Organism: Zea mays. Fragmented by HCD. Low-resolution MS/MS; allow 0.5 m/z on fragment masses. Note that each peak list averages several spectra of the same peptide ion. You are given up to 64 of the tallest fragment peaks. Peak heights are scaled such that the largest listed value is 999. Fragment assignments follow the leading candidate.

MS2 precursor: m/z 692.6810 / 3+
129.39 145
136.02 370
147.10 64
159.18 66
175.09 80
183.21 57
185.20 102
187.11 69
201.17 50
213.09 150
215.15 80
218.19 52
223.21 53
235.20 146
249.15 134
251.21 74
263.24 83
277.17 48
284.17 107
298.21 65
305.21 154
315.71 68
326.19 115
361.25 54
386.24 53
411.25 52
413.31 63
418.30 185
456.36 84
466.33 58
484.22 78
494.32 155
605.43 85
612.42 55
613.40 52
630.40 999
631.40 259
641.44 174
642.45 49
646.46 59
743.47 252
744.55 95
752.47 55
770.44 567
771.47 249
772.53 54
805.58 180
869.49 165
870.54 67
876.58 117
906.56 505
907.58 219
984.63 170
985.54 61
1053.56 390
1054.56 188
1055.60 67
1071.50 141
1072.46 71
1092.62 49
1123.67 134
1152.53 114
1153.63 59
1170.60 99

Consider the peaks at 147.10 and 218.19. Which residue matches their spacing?
The match is alanine (A): gap 71.09, residue mass 71.04.

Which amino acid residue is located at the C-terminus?
Lysine, K.

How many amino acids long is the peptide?
A total of 18 residues.

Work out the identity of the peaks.
y1 +K (147.10), y2 +A (218.19), y3 +S (305.21), y4 +I (418.30), y6 +PD (630.40), y6++ (315.71), y7 +I (743.47), y8 +Y (906.56), y10 +SV (1092.62), b2 +HI (251.21), b4 +QD (494.32), b5 +F (641.44), b6 +E (770.44), b7 +V (869.49), b8 +D (984.63), b9 +S (1071.50), b10 +V (1170.60), y2-NH3 (201.17), y6-H2O (612.42), b3-H2O (361.25), b6-H2O (752.47), b9-H2O (1053.56), a2 (223.21), a4 (466.33), Y immonium (136.02), y6 M+1 (631.40), b5 M+1 (642.45), y7 M+1 (744.55), b6 M+1 (771.47), b7 M+1 (870.54), y8 M+1 (907.58), b8 M+1 (985.54), b9-H2O M+1 (1054.56), b9 M+1 (1072.46)

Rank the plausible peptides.
HIQDFEVDSVYIPDISAK, probability 99%